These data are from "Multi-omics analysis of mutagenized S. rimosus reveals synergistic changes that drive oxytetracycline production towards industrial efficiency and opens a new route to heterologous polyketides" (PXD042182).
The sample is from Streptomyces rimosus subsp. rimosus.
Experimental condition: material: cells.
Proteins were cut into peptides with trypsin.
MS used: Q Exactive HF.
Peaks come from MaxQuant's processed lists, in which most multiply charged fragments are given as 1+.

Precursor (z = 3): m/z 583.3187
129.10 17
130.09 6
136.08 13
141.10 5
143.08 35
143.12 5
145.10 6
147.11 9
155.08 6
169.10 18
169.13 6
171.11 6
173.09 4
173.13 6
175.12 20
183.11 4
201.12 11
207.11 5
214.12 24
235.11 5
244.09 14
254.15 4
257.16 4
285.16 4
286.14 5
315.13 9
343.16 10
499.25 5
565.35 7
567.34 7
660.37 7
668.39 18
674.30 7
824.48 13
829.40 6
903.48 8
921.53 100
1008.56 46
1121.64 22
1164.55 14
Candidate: AAAAGDAVLSPGVTGHVVR
Match probability: 99%
PTMs: none
Chemical formula: C75H126N24O24
Calculated monoisotopic mass: 1746.9377 Da
Cleavages seen: 10 of 18
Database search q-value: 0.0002
From protein: Transcriptional regulatory protein LiaR (liaR7, A0ABY3Z0N4)
Protein positions: 128-146
Species: Streptomyces rimosus
Precursor neutral mass: 1746.934 Da
Fragment ions:
129.10 17 unassigned
130.09 6 unassigned
136.08 13 unassigned
141.10 5 unassigned
143.08 35 b2
143.12 5 int(AV-CO)
145.10 6 unassigned
147.11 9 unassigned
155.08 6 int(PG)
169.10 18 unassigned
169.13 6 unassigned
171.11 6 int(AV)
173.09 4 unassigned
173.13 6 int(LS-CO)
175.12 20 y1
183.11 4 int(LS-H2O)
201.12 11 int(LS)
207.11 5 unassigned
214.12 24 b3
235.11 5 unassigned
244.09 14 int(AGD)
254.15 4 int(PGV)
257.16 4 y2-NH3
285.16 4 b4
286.14 5 unassigned
315.13 9 int(AAGD)
343.16 10 int(GDAV)
499.25 5 unassigned
565.35 7 unassigned
567.34 7 y5
660.37 7 unassigned
668.39 18 y6
674.30 7 unassigned
824.48 13 y8
829.40 6 unassigned
903.48 8 unassigned
921.53 100 y9
1008.56 46 y10
1121.64 22 y11
1164.55 14 unassigned